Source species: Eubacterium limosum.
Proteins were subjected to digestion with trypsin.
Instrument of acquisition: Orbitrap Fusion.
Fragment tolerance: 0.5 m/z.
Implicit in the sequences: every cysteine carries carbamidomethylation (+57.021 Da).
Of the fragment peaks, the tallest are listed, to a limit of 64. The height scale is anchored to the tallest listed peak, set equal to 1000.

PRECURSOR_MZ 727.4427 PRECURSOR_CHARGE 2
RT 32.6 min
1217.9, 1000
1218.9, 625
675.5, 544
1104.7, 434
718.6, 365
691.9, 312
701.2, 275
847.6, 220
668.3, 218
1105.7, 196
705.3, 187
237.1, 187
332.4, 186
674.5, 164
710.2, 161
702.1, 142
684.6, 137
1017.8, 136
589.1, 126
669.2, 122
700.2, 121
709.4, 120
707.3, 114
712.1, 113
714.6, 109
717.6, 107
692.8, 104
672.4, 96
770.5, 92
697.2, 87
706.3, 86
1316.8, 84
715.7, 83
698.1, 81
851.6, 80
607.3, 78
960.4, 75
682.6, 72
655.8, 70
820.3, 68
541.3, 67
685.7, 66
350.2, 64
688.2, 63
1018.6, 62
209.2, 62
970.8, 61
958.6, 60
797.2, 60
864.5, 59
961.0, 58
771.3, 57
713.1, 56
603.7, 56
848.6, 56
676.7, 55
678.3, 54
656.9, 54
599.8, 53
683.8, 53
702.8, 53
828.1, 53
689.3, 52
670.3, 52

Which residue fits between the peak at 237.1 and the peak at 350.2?
A gap of 113.1 fits leucine or isoleucine (L/I), residue mass 113.1.

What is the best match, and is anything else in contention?
HVISGLYPLTLLK 99%

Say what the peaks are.
684.6 y6
847.6 y7
1017.8 y9
1104.7 y10
1217.9 y11
1316.8 y12
237.1 b2
350.2 b3
770.5 b7
332.4 b3-18
209.2 a2
718.6 prec-18^2
685.7 y6 13C
848.6 y7 13C
1018.6 y9 13C
1105.7 y10 13C
1218.9 y11 13C

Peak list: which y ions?
y6, y7, y9, y10, y11 and y12.